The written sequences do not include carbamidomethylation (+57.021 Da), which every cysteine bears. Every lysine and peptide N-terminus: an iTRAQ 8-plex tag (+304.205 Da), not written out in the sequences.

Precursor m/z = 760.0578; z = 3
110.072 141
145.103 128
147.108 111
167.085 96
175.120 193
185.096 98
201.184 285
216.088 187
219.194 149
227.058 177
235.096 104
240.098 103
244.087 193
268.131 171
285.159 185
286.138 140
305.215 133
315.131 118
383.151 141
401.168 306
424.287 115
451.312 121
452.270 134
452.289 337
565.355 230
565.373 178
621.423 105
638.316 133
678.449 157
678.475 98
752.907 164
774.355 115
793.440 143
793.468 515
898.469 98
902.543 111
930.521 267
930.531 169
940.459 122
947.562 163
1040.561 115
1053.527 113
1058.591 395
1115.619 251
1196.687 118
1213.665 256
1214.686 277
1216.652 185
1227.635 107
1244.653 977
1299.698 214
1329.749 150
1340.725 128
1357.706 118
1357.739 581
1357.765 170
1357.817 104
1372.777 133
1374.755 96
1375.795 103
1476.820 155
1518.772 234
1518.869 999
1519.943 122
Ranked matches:
  FLLDHQGELFPSTDAQGV, probability 99%
Modifications: only the fixed ones
Formula: C96[13C]7H156N25[15N]O32
Calculated mass: 2277.1584 Da
Mass error: -3.0 ppm
Matched intensity: 38%
Backbone bonds with an ion: 8 of 17
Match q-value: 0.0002
Order not shown by the fragments: F1-L3, P11-V18
Ion assignments: 1244.653 = b8+; 1357.739 = b9+; 793.468 = b4+; 1058.591 = b6+; 401.168 = int. PSTD; 1115.619 = b7+; 1216.652 = a8+; 930.531 = b5+; 752.907 = b10++; 678.449 = b3+; 1329.749 = a9+; 110.072 = Imm-H; 286.138 = y3-NH3+; 1340.725 = b9-NH3+; 315.131 = int. QGE; 424.287 = a1+; 774.355 = y8+; 902.543 = a5+; 1227.635 = b8-NH3+

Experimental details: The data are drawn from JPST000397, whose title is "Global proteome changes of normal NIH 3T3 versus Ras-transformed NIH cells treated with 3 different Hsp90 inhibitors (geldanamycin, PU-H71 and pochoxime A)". The sample comes from Mus musculus. Recorded for this sample: material: cultured fibroblast cells; time: 24 h treatment; medium: DMEM with 10% fetal bovine serum; mixed in run: normal NIH-3T3 and Ras-transformed NIH-3T3 cells treated with vehicle (DMSO), geldanamycin, PU-H71 or pochoxime A. Protein cleavage by trypsin. Data acquired on TripleTOF 5600.